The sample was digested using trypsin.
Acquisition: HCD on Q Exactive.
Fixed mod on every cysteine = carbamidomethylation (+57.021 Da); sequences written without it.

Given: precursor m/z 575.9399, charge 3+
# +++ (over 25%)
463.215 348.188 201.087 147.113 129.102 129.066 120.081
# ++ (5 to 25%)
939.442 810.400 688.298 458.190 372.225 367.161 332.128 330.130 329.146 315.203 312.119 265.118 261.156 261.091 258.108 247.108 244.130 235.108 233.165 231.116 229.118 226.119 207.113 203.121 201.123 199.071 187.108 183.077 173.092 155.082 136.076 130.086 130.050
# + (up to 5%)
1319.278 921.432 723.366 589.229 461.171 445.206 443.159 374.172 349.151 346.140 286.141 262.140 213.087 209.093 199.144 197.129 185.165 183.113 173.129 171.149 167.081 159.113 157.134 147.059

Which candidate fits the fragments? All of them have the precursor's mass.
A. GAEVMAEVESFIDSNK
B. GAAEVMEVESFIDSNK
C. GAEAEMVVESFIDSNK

C (GAEAEMVVESFIDSNK). b and y ions matched to peaks: 10 for A, 10 for B and 13 for C.

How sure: very high
Identified fragments: 147.113 [y_1] | 261.156 [y_2] | 348.188 [y_3] | 463.215 [y_4] | 723.366 [y_6] | 810.400 [y_7] | 939.442 [y_8] | 129.066 [b_2] | 258.108 [b_3] | 329.146 [b_4] | 458.190 [b_5] | 589.229 [b_6] | 688.298 [b_7] | 129.102 [y_1-H2O] | 130.086 [y_1-NH3] | 244.130 [y_2-NH3] | 445.206 [y_4-H2O] | 921.432 [y_8-H2O] | 171.149 [internal VV-CO] | 173.092 [internal AE-CO] | 183.077 [internal AE-H2O] | 199.144 [internal VV] | 201.087 [internal AE] | 201.123 [internal VE-CO] | 203.121 [internal MV-CO] | 207.113 [internal SF-CO] | 229.118 [internal VE] | 231.116 [internal MV] | 235.108 [internal SF] | 261.091 [internal EM] | 312.119 [internal EAE-H2O] | 330.130 [internal EAE] | 332.128 [internal AEM] | 461.171 [internal EAEM] | 120.081 [F immonium]